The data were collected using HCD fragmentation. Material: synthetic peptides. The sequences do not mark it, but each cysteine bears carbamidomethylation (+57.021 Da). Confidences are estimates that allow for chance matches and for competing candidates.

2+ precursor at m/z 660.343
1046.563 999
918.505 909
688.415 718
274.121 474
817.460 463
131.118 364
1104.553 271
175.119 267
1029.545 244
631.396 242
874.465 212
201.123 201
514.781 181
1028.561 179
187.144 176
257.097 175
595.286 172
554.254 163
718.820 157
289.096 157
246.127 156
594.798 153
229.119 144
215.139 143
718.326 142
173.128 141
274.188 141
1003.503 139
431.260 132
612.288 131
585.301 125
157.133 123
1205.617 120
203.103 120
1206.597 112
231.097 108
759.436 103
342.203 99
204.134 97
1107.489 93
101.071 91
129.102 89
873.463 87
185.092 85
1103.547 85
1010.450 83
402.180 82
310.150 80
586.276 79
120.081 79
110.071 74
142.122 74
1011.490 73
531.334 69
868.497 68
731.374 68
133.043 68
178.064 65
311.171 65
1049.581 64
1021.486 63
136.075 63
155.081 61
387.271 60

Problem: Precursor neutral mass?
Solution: 1318.671 Da, which is the difference m/z − 1.00728 multiplied by 2.

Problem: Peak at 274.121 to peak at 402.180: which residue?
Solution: Gap of 128.059 observed, consistent with residue mass 128.059 for glutamine (Q).

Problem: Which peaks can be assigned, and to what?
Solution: {"175.119": "y1 +R", "274.188": "y2 +V", "387.271": "y3 +L", "631.396": "y5 +PF", "688.415": "y6 +G", "817.460": "y7 +E", "918.505": "y8 +T", "1046.563": "y9 +Q", "1206.597": "y10 +C", "274.121": "b2 +LC", "402.180": "b3 +Q", "1028.561": "y9-18", "1029.545": "y9-17", "514.781": "y9-18^2", "594.798": "y10-18^2", "595.286": "y10-17^2", "246.127": "a2", "155.081": "internal GP", "203.103": "internal TE-28", "231.097": "internal TE", "289.096": "internal CQ", "101.071": "Q immonium", "120.081": "F immonium", "133.043": "C(cam) immonium"}

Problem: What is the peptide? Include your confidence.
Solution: LCQTEGPFLVR
Match confidence: high
Not ruled out: none in contention

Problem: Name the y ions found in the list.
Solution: y1, y2, y3, y5, y6, y7, y8, y9 and y10.

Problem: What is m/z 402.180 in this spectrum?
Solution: Peak m/z 402.180 -> b3: the first 3 residues (LCQ), charge 1+.